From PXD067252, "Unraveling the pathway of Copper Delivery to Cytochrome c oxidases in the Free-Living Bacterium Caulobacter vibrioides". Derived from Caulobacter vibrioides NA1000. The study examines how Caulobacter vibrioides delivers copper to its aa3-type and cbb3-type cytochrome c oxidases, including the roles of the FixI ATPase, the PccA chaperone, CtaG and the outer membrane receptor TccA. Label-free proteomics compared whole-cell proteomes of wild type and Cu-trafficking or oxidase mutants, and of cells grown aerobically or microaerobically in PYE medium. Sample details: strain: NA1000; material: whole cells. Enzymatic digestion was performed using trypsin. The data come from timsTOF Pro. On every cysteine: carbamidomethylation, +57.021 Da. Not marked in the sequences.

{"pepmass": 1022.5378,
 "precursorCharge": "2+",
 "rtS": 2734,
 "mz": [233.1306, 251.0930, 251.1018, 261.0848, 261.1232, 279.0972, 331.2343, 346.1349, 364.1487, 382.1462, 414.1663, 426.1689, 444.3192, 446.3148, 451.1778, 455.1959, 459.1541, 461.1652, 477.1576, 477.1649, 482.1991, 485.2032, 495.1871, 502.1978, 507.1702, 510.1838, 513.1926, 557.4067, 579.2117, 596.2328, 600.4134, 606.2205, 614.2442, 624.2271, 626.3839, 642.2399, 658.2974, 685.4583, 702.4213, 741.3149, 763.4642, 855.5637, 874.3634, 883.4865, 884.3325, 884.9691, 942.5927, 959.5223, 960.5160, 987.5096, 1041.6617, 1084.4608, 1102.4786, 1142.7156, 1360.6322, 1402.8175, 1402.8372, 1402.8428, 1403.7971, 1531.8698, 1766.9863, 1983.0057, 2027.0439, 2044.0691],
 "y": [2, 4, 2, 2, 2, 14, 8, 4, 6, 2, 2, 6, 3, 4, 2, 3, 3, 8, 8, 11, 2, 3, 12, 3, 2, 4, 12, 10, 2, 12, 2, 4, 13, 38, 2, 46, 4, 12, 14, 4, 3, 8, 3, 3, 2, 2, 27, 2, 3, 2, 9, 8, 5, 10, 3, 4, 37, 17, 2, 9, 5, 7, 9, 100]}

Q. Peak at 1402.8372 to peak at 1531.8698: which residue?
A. A residue mass of 129.0426, that of glutamate (E), matches the observed gap of 129.0326.

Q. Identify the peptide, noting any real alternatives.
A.
* YDFSEPYTVSGIQIIALK	near certain, 99%

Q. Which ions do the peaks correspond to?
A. 251.1018 a_2 | 261.0848 b_2-H2O | 261.1232 internal PY | 279.0972 b_2 | 331.2343 y_3 | 364.1487 internal FSE | 426.1689 b_3 | 444.3192 y_4 | 485.2032 a_4 | 495.1871 b_4-H2O | 513.1926 b_4 | 557.4067 y_5 | 614.2442 a_5 | 624.2271 b_5-H2O | 642.2399 b_5 | 685.4583 y_6 | 855.5637 y_8 | 883.4865 y_16++ | 884.3325 b_7-H2O | 942.5927 y_9 | 1041.6617 y_10 | 1084.4608 b_9-H2O | 1102.4786 b_9 | 1142.7156 y_11 | 1402.8372 y_13 | 1531.8698 y_14 | 2044.0691 p

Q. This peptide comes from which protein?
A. Cystine-binding protein (CCNA_01508, A0A0H3C890), residues 116 to 133.